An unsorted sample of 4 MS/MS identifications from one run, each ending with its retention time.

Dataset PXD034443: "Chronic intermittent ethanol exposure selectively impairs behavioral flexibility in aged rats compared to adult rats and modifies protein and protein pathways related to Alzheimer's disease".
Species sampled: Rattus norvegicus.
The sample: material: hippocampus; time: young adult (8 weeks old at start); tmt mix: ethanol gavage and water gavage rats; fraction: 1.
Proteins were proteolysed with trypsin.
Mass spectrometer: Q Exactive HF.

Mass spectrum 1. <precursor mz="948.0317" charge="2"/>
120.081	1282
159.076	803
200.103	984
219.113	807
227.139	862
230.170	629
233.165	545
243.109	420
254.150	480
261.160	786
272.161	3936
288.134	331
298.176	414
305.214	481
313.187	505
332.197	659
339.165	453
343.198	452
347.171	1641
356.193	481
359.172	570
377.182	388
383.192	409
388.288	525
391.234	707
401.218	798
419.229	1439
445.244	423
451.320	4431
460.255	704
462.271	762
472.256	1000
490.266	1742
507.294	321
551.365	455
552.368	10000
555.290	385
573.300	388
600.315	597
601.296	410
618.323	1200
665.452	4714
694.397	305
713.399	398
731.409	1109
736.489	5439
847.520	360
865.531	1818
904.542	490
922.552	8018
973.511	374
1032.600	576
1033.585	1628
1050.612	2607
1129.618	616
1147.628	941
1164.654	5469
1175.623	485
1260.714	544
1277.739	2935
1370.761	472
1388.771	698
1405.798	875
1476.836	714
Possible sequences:
1) SALFAQLNQGEAITK(tmtpro) (prob. 0.99)
Fragment annotation:
120.08 F immonium
159.08 b2
200.10 internal AQ
219.11 internal FA
233.17 internal LF-CO
243.11 internal NQ
254.15 b3-H2O
261.16 internal LF
272.16 b3
305.21 cleaved tag
313.19 internal AQL
332.20 internal ALF
347.17 internal FAQ
356.19 internal QLN
391.23 a4
401.22 b4-H2O
419.23 b4
451.32 y1
460.26 internal LFAQ
462.27 a5
472.26 b5-H2O
490.27 b5
552.37 y2
600.32 b6-H2O
601.30 b6-NH3
618.32 b6
665.45 y3
694.40 y10-H2O++
713.40 b7-H2O
731.41 b7
736.49 y4
847.52 y5-H2O
865.53 y5
904.54 y6-H2O
922.55 y6
973.51 b9
1032.60 y7-H2O
1033.59 y7-NH3
1050.61 y7
1147.63 y8-NH3
1164.65 y8
1260.71 y9-NH3
1277.74 y9
1388.77 y10-NH3
1405.80 y10
1476.84 y11
tR = 81.4 min

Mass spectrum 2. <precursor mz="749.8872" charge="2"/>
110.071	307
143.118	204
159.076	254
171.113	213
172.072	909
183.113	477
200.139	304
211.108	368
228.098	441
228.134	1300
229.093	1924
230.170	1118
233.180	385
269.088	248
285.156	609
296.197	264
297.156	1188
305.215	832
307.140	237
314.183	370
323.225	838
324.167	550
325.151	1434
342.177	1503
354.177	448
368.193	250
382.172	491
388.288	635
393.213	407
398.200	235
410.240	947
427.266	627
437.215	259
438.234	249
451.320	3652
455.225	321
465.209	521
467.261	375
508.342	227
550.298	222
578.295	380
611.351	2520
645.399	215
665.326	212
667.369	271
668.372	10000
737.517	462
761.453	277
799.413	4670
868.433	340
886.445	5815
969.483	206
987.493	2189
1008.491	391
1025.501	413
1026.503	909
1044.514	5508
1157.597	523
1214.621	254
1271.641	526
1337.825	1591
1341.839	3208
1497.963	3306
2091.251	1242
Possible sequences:
1) LNGGLGTSMGC(cam)K(tmtpro) (prob. 0.99)
Fragment annotation:
143.12 internal GL-CO
159.08 internal GT
171.11 internal GL
172.07 internal NG
200.14 a2
211.11 b2-NH3
228.13 b2
229.09 internal NGG
285.16 b3
305.22 cleaved tag
314.18 a4
324.17 b4-H2O
325.15 b4-NH3
342.18 b4
438.23 b5-NH3
451.32 y1
611.35 y2
668.37 y3
799.41 y4
868.43 y5-H2O
886.45 y5
969.48 y6-H2O
987.49 y6
1026.50 y7-H2O
1044.51 y7
1157.60 y8
1214.62 y9
1271.64 y10
tR = 49.9 min

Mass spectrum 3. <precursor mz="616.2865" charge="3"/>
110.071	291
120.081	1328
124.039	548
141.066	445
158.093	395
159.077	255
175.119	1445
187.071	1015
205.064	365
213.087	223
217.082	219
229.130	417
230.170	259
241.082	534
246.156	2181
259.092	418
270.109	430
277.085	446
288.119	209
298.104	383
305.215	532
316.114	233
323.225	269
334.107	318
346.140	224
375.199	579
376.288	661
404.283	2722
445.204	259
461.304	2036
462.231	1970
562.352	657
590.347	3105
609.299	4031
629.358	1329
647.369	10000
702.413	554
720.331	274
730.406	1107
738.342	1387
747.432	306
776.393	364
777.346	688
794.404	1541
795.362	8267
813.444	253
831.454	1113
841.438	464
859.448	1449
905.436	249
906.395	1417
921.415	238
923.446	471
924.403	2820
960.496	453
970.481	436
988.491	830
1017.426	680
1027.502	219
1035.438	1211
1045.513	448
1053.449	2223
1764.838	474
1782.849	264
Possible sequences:
1) (tmtpro)-VGEGM(ox)EEGEFSEAR (prob. 0.99)
Fragment annotation:
120.08 F immonium
158.09 y1-NH3
159.08 internal GE-CO
175.12 y1
187.07 internal GE
205.06 internal GM(ox)
217.08 internal SE
229.13 y2-NH3
241.08 internal EE-H2O
246.16 y2
259.09 internal EE
270.11 internal SEA-H2O
277.09 internal M(ox)E
288.12 internal SEA
298.10 internal EEG-H2O
305.22 cleaved tag
316.11 internal EEG
334.11 internal EGM(ox)
375.20 y3
376.29 a1
404.28 b1
445.20 y4-NH3
461.30 b2
462.23 y4
562.35 a3
590.35 b3
609.30 y5
629.36 b4-H2O
647.37 b4
720.33 y6-H2O
730.41 b5-CH4SO
738.34 y6
776.39 b5-H2O
777.35 y7-H2O
794.40 b5
795.36 y7
859.45 b6-CH4SO
905.44 b6-H2O
906.40 y8-H2O
923.45 b6
924.40 y8
988.49 b7-CH4SO
1035.44 y9-H2O
1045.51 b8-CH4SO
1053.45 y9
tR = 49.0 min

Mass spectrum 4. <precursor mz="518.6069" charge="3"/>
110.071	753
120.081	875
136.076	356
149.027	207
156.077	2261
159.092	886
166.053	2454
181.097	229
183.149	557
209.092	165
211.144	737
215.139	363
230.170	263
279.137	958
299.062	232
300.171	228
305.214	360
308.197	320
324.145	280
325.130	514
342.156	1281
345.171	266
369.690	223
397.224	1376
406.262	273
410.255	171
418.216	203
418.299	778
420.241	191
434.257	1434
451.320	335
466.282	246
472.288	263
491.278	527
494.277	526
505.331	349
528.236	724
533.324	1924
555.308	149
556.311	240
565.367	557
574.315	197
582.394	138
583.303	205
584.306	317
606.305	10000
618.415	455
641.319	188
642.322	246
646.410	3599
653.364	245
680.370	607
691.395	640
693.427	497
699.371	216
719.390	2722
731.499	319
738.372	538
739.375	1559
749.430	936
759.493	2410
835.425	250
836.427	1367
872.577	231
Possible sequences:
1) (tmtpro)-EGDLPPLWWH (prob. 0.99)
Fragment annotation:
110.07 H immonium
156.08 y1
159.09 W immonium
183.15 internal LP-CO
211.14 internal LP
300.17 internal LW
305.21 cleaved tag
308.20 internal LPP
324.15 y2-H2O
342.16 y2
369.69 y5++
397.22 internal PLW
406.26 a1
418.22 y6++
434.26 b1
491.28 b2
494.28 internal PPLW
528.24 y3
583.30 internal PLWW
606.31 b3
641.32 y4
691.40 a4
719.39 b4
738.37 y5
835.43 y6
tR = 99.1 min